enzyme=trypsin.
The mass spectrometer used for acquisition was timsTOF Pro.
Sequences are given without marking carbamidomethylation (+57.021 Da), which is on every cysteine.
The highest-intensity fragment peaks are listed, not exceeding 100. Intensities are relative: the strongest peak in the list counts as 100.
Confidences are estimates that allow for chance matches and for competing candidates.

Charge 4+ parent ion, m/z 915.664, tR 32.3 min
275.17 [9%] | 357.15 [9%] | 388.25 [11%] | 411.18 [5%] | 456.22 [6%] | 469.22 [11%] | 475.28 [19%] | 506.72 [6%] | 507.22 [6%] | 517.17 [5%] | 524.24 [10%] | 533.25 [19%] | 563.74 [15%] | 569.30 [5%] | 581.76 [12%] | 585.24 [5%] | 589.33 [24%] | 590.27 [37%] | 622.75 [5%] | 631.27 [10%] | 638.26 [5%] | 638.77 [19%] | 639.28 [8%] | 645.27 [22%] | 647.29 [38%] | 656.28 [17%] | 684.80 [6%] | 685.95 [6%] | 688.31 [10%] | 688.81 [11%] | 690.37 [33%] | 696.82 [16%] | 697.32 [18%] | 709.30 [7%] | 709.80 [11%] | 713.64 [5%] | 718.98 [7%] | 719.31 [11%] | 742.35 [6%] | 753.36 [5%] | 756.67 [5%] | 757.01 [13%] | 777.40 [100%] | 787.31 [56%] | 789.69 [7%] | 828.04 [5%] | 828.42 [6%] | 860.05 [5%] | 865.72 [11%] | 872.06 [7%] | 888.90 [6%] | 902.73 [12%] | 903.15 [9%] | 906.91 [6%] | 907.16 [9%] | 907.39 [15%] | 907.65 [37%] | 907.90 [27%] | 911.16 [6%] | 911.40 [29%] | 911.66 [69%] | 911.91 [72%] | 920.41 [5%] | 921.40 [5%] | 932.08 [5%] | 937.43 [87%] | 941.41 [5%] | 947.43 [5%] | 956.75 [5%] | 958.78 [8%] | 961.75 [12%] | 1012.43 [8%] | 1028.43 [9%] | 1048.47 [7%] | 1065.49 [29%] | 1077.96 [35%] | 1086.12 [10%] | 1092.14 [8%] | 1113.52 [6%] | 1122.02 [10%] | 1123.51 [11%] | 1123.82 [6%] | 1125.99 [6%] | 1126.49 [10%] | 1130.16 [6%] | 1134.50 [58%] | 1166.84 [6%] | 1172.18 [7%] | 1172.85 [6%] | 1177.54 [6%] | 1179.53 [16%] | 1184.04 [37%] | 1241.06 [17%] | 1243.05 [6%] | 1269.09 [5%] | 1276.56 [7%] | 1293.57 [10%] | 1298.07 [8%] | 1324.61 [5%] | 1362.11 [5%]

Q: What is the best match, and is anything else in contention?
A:
#1 CIHSSAMPQNYQDSLGHEVIVNNQCSTNSLQK [very strong]

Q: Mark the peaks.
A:
275.17 y2
357.15 NNQ internal
388.25 y3
411.18 b3
456.22 VNNQ internal
469.22 y8 2+
475.28 y4
506.72 b9 2+
507.22 b9 2+ isotope
524.24 y9-H2O 2+
533.25 y9 2+
563.74 b10 2+
581.76 y10-NH3 2+
585.24 b5
589.33 y5
590.27 y10 2+
638.26 b6-H2O
638.77 y11-NH3 2+
645.27 b11 2+
647.29 y11 2+
656.28 b6
685.95 b18 3+
688.31 y12-NH3 2+
688.81 y12-NH3 2+ isotope
690.37 y6
696.82 y12 2+
697.32 y12 2+ isotope
709.30 b12 2+
709.80 b12 2+ isotope
718.98 b19 3+
753.36 y13 2+
756.67 b20 3+
777.40 y7
787.31 b7
789.69 b21 3+
865.72 b23 3+
911.16 p-H2O 4+
911.40 p-NH3 4+
911.66 p-NH3 4+ isotope
911.91 p-NH3 4+ 2nd isotope
920.41 y8-NH3
921.40 y8-NH3 isotope
937.43 y8
961.75 b25 3+
1012.43 b9
1028.43 b18 2+
1048.47 y9-NH3
1065.49 y9
1077.96 b19 2+
1113.52 y20-NH3 2+
1122.02 y20 2+
1125.99 b20-NH3 2+
1126.49 b20-NH3 2+ isotope
1134.50 b20 2+
1177.54 y21-NH3 2+
1179.53 y10
1184.04 b21 2+
1241.06 b22 2+
1276.56 y11-NH3
1293.57 y11
1298.07 b23 2+
1324.61 y23 2+
1362.11 b24 2+

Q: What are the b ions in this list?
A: b3, b5, b6, b7, b9, b10, b11, b12, b18, b19, b20, b21, b22, b23, b24 and b25.

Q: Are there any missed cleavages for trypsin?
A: None.

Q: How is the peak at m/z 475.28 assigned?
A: The ion y4 gives the peak at m/z 475.28; it corresponds to the last 4 residues (SLQK), charge 1+.